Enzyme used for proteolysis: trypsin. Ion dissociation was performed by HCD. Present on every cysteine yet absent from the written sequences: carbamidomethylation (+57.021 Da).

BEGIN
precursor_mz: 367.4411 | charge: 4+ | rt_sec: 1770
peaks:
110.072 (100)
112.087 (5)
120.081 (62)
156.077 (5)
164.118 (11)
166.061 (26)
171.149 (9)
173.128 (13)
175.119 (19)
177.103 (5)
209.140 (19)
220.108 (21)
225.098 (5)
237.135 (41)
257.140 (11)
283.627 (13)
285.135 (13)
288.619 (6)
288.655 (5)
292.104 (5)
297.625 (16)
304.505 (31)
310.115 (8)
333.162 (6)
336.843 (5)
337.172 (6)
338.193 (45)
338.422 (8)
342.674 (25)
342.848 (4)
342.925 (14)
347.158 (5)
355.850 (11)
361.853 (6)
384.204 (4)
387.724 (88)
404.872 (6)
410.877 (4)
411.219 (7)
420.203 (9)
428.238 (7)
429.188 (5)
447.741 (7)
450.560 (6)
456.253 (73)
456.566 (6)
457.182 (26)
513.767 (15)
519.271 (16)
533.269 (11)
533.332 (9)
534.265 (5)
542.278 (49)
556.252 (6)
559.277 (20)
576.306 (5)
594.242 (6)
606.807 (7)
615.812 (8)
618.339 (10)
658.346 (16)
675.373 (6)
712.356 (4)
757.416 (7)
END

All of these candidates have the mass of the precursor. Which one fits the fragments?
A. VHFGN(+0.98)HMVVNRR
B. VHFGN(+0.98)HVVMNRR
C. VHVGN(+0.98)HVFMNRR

Option B, VHFGN(+0.98)HVVMNRR. Matched b and y ions by option: 15 for A, 19 for B and 7 for C.

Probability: 0.99
Fragment ions: 110.07 is H immonium, 112.09 is R-NH3 immonium, 120.08 is F immonium, 175.12 is y1, 209.14 is a2, 237.14 is b2, 257.14 is internal HF-CO, 285.14 is internal HF, 288.66 is y4^2, 304.51 is y7^3, 310.12 is internal GN(+0.98)H, 338.19 is y5^2, 342.67 is y11^4, 342.85 is y8^3, 342.93 is y11^4+i, 347.16 is b6^2, 361.85 is y9^3, 384.20 is b3, 387.72 is y6^2, 410.88 is y10^3, 428.24 is y3-NH3, 447.74 is y7-NH3^2, 456.25 is y7^2, 456.57 is y11^3, 457.18 is internal HFGN(+0.98), 513.77 is y8^2, 542.28 is y9^2, 556.25 is b5, 559.28 is y4-NH3, 576.31 is y4, 615.81 is y10^2, 658.35 is y5-NH3, 675.37 is y5, 757.42 is y6-NH3